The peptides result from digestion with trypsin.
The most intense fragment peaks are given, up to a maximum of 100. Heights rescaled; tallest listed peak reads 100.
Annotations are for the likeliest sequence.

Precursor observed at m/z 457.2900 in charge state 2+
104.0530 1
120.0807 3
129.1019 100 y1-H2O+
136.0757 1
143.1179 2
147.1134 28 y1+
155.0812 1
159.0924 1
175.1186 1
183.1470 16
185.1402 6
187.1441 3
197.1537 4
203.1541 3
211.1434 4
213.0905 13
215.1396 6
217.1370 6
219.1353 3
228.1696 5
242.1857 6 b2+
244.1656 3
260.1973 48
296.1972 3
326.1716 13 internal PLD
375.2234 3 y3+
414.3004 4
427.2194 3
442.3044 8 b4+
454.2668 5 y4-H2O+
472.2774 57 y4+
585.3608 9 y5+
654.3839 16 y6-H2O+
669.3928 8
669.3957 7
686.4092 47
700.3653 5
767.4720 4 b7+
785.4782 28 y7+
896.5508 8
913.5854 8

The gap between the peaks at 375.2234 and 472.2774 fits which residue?
The gap amounts to 97.0540; the matching residue is proline (P) at residue mass 97.0528.

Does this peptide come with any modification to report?
Nope.

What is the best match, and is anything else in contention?
KLSIPLDK 0.90; else KLSIPDLK 0.10

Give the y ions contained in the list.
y1, y3, y4, y5 and y7.

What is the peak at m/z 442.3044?
m/z 442.3044, ion b4+, the first 4 residues (KLSI), charge 1+.

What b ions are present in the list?
b2, b4 and b7.